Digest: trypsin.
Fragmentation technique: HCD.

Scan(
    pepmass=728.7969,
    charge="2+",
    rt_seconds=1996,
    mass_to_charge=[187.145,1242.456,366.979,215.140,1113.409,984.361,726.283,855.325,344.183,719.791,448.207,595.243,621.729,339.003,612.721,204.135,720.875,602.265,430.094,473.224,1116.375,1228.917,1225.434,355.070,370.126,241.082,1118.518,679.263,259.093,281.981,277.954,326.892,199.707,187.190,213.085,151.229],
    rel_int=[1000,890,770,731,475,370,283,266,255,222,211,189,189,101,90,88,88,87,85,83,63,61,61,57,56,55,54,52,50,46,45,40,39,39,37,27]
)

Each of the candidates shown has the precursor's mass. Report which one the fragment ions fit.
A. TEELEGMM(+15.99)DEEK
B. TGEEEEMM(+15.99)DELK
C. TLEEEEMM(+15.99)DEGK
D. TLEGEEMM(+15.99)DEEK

TLEEEEMM(+15.99)DEGK, choice C. Ion types: b and y; matched: 4 for A, 0 for B, 13 for C and 5 for D.

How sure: 0.95
Peak labels:
204.14,y2
448.21,y4
595.24,y5
726.28,y6
855.33,y7
984.36,y8
1113.41,y9
1242.46,y10
621.73,y10++
215.14,b2
344.18,b3
473.22,b4
602.27,b5
1225.43,y10-NH3
612.72,y10-H2O++
187.15,a2
719.79,precursor-H2O++
241.08,int(EE-H2O)
259.09,int(EE)